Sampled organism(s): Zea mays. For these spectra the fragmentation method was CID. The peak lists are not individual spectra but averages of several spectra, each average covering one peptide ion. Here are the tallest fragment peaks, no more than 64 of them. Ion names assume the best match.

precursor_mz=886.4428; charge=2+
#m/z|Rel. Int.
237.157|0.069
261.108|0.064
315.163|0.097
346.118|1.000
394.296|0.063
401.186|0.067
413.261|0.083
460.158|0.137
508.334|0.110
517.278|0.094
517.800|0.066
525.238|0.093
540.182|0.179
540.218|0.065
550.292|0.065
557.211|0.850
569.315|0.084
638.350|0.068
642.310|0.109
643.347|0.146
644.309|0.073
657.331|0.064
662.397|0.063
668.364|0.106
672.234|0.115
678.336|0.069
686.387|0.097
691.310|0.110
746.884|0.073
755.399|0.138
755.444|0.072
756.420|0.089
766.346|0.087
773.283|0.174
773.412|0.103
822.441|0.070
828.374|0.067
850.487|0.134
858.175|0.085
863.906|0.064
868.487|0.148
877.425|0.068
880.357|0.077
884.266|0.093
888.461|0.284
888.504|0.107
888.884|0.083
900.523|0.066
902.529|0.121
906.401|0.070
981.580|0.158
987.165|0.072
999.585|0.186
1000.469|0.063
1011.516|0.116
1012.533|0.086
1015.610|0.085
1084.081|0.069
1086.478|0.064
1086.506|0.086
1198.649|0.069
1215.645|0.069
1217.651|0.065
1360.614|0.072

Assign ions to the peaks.
- y3, 346.118
- y4, 460.158
- y5, 557.211
- y6, 672.234
- y7, 773.283
- y10, 1086.478
- b4, 413.261
- b6, 686.387
- b7, 773.412
- b9, 999.585
- b11, 1215.645
- y5-NH3, 540.182
- b5-H2O, 508.334
- b6-H2O, 668.364
- b7-H2O, 755.399
- b8-H2O, 868.487
- b9-H2O, 981.580
- parent-H2O++, 877.425

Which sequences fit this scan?
  VLLSIC(cam)SLLTDPNPDD - 99%